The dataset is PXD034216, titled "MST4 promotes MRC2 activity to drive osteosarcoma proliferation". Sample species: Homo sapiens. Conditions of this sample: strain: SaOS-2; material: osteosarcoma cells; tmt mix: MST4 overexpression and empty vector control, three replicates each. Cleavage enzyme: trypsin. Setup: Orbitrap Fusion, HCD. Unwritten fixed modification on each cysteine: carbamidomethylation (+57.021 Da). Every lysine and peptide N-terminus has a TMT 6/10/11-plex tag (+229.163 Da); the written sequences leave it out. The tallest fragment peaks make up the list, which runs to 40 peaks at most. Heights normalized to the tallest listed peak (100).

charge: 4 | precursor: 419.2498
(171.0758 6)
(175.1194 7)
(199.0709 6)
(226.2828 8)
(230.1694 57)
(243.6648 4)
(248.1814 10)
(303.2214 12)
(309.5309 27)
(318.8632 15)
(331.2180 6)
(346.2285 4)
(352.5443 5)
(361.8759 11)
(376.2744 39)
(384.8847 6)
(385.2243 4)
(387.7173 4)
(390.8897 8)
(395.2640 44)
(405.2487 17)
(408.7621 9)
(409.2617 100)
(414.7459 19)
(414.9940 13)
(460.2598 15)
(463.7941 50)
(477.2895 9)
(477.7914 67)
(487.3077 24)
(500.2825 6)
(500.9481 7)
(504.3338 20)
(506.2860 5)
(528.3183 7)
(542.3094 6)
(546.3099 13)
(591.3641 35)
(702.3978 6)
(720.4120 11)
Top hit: TEKHESQK
Confidence: 99%
Molecular formula: C64[13C]12H127N16[15N]3O22 | Mass error: -0.9 ppm | Bond coverage: 7 of 7 | Protein match: Src substrate cortactin (CTTN, Q14247) | Residues: 219-226 | Neutral mass: 1672.970 Da | Stretches of unproven order: none
Fragment matches: 376.2744 [y1 +K], 504.3338 [y2 +Q], 591.3641 [y3 +S], 720.4120 [y4 +E], 331.2180 [b1 +T], 460.2598 [b2 +E], 409.2617 [b3 2+ +K], 477.7914 [b4 2+ +H], 318.8632 [b4 3+], 542.3094 [b5 2+ +E], 361.8759 [b5 3+], 390.8897 [b6 3+ +S], 487.3077 [y2-NH3], 702.3978 [y4-H2O], 303.2214 [a1], 414.7459 [precursor-H2O 4+], 414.9940 [precursor-NH3 4+], 230.1694 [cleaved tag]